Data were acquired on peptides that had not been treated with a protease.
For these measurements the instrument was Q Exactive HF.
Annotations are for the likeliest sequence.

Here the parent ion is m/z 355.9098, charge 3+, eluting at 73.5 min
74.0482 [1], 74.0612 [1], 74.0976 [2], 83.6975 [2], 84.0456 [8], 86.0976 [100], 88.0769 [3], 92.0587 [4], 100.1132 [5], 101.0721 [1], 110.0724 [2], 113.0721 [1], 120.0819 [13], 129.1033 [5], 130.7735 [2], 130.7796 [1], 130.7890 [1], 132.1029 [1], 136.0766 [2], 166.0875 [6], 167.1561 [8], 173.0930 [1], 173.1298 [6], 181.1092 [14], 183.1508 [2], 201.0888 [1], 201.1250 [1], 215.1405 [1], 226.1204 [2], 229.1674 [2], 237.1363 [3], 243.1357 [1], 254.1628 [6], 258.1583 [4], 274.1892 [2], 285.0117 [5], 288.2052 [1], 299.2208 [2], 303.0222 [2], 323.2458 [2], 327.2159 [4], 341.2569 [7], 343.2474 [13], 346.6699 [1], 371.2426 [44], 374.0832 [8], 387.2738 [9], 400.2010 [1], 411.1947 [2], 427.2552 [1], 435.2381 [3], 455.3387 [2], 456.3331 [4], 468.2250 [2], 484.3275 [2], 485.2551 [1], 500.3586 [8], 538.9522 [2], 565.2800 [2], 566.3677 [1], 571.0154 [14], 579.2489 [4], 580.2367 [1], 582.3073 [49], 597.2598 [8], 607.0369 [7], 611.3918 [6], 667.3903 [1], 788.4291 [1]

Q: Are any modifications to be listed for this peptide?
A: No, nothing to report.

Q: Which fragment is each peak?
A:
| m/z | ion |
|---|---|
| 86.0976 | L/I immonium |
| 387.2738 | y3 |
| 84.0456 | Q-NH3 immonium |
| 500.3586 | y4 |
| 341.2569 | b3 |
| 611.3918 | y5-NH3 |
| 323.2458 | b3-H2O |
| 101.0721 | Q immonium |
| 132.1029 | y1 |
| 566.3677 | b5 |
| 288.2052 | y2 |

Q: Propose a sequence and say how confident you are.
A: KLVPQLVRI
Match probability: 99%

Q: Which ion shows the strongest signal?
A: m/z 86.0976, ion L/I immonium, the immonium ion of leucine or isoleucine.

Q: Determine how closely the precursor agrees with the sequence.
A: By calculation the m/z is 355.9096, which means an error of +0.5 ppm.

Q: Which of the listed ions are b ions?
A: b3 and b5.